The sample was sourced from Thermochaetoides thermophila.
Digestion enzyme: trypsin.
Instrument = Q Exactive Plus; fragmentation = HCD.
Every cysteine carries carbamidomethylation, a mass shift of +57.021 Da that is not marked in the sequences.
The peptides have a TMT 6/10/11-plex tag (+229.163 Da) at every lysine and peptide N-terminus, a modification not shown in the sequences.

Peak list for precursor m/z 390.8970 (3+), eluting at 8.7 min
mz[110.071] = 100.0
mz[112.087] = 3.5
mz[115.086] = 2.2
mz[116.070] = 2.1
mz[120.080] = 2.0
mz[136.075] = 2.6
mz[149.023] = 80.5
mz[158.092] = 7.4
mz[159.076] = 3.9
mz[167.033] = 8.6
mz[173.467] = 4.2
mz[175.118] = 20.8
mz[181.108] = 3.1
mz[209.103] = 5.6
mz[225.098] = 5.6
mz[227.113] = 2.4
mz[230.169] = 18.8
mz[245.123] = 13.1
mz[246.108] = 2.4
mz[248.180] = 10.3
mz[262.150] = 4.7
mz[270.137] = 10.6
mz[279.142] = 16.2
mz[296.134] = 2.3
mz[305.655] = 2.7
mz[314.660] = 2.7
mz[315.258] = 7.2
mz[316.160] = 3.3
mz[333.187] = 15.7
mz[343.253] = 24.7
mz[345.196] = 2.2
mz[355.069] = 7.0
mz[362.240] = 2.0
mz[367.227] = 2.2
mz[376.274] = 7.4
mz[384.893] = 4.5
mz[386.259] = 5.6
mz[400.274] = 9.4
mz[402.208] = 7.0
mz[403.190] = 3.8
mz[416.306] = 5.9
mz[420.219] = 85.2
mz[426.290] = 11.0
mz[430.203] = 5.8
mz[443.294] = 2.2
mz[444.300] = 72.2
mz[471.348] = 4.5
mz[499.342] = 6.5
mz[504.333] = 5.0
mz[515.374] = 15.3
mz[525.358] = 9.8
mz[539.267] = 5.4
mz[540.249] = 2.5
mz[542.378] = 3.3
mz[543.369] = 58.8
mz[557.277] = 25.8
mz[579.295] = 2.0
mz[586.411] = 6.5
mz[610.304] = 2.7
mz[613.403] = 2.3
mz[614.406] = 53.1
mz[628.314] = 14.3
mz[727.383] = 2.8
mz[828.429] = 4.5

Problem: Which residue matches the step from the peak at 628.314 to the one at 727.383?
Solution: Taking the difference yields 99.069, in agreement with valine (V), residue mass 99.068.

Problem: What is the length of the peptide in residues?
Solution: It contains 9 residues.

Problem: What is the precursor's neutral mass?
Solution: 1169.669 Da, i.e. (m/z − 1.00728) × 3.

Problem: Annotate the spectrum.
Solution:
- 175.118: y1
- 262.150: y2
- 333.187: y3
- 420.219: y4
- 557.277: y5
- 279.142: y5^2
- 628.314: y6
- 314.660: y6^2
- 727.383: y7
- 828.429: y8
- 343.253: b1
- 444.300: b2
- 543.369: b3
- 614.406: b4
- 158.092: y1-NH3
- 245.123: y2-NH3
- 316.160: y3-NH3
- 402.208: y4-H2O
- 403.190: y4-NH3
- 539.267: y5-H2O
- 540.249: y5-NH3
- 270.137: y5-H2O^2
- 610.304: y6-H2O
- 305.655: y6-H2O^2
- 426.290: b2-H2O
- 525.358: b3-H2O
- 367.227: b5-H2O^2
- 315.258: a1
- 416.306: a2
- 515.374: a3
- 586.411: a4
- 384.893: parent-H2O^3
- 159.076: internal SA
- 181.108: internal AH-CO
- 209.103: internal AH
- 225.098: internal HS
- 246.108: internal SAS
- 296.134: internal AHS
- 110.071: Imm-H
- 112.087: Imm-R-NH3
- 230.169: whole tag

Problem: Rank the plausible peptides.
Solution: LTVAHSASR, 0.99

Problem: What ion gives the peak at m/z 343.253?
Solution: The peak at m/z 343.253 is the ion b1, which here means the first residue (L), charge 1+.

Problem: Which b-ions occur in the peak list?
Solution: b1, b2, b3 and b4.

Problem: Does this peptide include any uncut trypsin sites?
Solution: Missed sites: 0.